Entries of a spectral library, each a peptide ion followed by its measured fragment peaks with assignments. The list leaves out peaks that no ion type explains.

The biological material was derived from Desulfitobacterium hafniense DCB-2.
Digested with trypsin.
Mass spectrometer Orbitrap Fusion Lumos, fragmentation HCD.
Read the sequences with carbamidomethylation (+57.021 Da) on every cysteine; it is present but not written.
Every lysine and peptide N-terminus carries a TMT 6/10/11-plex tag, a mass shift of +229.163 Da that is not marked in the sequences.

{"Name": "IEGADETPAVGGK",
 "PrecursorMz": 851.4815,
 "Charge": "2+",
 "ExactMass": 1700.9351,
 "msms": [[230.172, 999, "tag ion"], [757.483, 496, "y_6"], [715.388, 408, "b_5"], [490.323, 353, "y_3"], [844.432, 300, "b_6"], [945.480, 218, "b_7"], [315.262, 210, "a_1"], [343.257, 197, "b_1"], [589.392, 164, "y_4"], [472.301, 160, "b_2"], [600.359, 143, "b_4"], [433.301, 138, "y_2"], [376.279, 135, "y_1"], [987.574, 125, "y_8"], [858.531, 112, "y_7"], [1113.570, 110, "b_9"], [917.485, 108, "a_7"], [529.323, 103, "b_3"], [816.438, 97, "a_6"], [1359.708, 95, "y_12"], [572.366, 80, "y_4-NH3"], [1230.667, 77, "y_11"], [444.306, 73, "a_2"], [927.470, 69, "b_7-H2O"], [1085.577, 59, "y_9-NH3"], [1212.641, 53, "b_10"], [169.098, 50, "int PA"], [660.431, 47, "y_5"], [1269.656, 47, "b_11"], [969.561, 43, "y_8-H2O"]]}
Estimated confidence: 0.99

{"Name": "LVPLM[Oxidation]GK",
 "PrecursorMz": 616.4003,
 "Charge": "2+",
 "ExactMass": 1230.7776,
 "msms": [[726.475, 999, "y_5-CH4SO"], [343.256, 815, "b_1"], [584.401, 697, "prec-CH4SO(2+)"], [230.171, 674, "tag ion"], [442.326, 611, "b_2"], [315.261, 332, "a_1"], [414.330, 276, "a_2"], [516.338, 243, "y_3-CH4SO"], [825.544, 180, "y_6-CH4SO"], [433.300, 161, "y_2"], [790.474, 145, "y_5"], [629.423, 89, "y_4-CH4SO"], [376.278, 76, "y_1"], [624.469, 57, "a_4"], [652.464, 52, "b_4"], [580.336, 38, "y_3"], [735.501, 28, "b_5-CH4SO"], [889.543, 24, "y_6"]]}
Estimated confidence: 0.99

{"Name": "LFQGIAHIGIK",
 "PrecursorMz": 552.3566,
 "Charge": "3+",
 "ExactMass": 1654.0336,
 "msms": [[110.072, 999, "Imm-H"], [546.386, 913, "y_3"], [860.533, 652, "b_6 isotope"], [859.530, 631, "b_6"], [675.408, 548, "b_4"], [788.493, 426, "b_5"], [659.470, 413, "y_4"], [376.279, 407, "y_1"], [230.172, 368, "tag ion"], [343.257, 160, "b_1"], [489.364, 154, "y_2"], [760.498, 154, "a_5"], [490.326, 150, "b_2"], [223.157, 128, "int HI-CO"], [618.386, 128, "b_3"], [209.105, 120, "int AH"], [499.300, 96, "b_7(2+) isotope"], [181.109, 89, "int AH-CO"], [120.082, 81, "Imm-F"], [498.799, 77, "b_7(2+)"], [796.531, 65, "y_5"], [315.262, 63, "a_1"], [251.152, 59, "int HI"], [831.535, 55, "a_6"], [398.770, 47, "y_5(2+)"]]}
Estimated confidence: 0.99

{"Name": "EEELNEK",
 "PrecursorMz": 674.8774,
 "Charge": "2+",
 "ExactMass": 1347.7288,
 "msms": [[230.172, 999, "tag ion"], [617.303, 454, "b_3"], [376.279, 420, "y_1"], [359.216, 330, "b_1"], [488.260, 259, "b_2"], [730.387, 234, "b_4"], [732.451, 225, "y_4"], [331.220, 207, "a_1"], [844.432, 190, "b_5"], [619.366, 182, "y_3"], [973.474, 179, "b_6"], [990.536, 176, "y_6"], [505.323, 165, "y_2"], [589.307, 161, "a_3"], [460.264, 130, "a_2"], [861.495, 123, "y_5"], [702.392, 95, "a_4"], [665.873, 93, "prec-H2O(2+)"], [945.478, 91, "a_6"], [666.364, 77, "prec-NH3(2+)"], [816.437, 48, "a_5"], [602.341, 45, "y_3-NH3"]]}
Estimated confidence: 0.99

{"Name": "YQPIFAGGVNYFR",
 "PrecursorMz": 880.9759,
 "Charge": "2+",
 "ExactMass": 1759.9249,
 "msms": [[1240.653, 999, "y_11"], [230.172, 972, "tag ion"], [393.236, 707, "b_1"], [521.296, 597, "b_2"], [365.241, 326, "a_1"], [1030.516, 284, "y_9"], [175.120, 229, "y_1"], [493.300, 218, "a_2"], [1368.711, 194, "y_12"], [731.433, 187, "b_4"], [883.448, 173, "y_8"], [878.502, 158, "b_5"], [812.409, 153, "y_7"], [1063.584, 147, "b_8"], [120.081, 140, "Imm-F"], [183.150, 138, "int PI-CO"], [1143.604, 125, "y_10"], [136.077, 123, "Imm-Y"], [305.163, 106, "y_2-NH3"], [703.438, 103, "a_4"], [1351.689, 95, "y_12-NH3"], [949.543, 94, "b_6"], [850.508, 88, "a_5"], [468.227, 86, "y_3-NH3"], [358.215, 83, "int PIF"], [582.271, 79, "y_4-NH3"], [322.190, 74, "y_2"], [1162.648, 64, "b_9"], [158.093, 63, "y_1-NH3"], [211.145, 57, "int PI"]]}
Estimated confidence: 0.99

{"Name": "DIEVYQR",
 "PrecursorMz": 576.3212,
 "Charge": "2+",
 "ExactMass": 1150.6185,
 "msms": [[587.329, 999, "b_3"], [175.120, 733, "y_1"], [686.398, 623, "b_4"], [136.077, 478, "Imm-Y"], [230.172, 462, "tag ion"], [807.442, 440, "y_6"], [345.200, 384, "b_1"], [565.314, 234, "y_4"], [849.462, 220, "b_5"], [458.285, 191, "b_2"], [286.153, 155, "y_2-NH3"], [559.334, 134, "a_3"], [658.403, 122, "a_4"], [158.094, 118, "y_1-NH3"], [292.132, 118, "int YQ"], [831.454, 111, "b_5-H2O"], [449.218, 105, "y_3-NH3"]]}
Estimated confidence: 0.99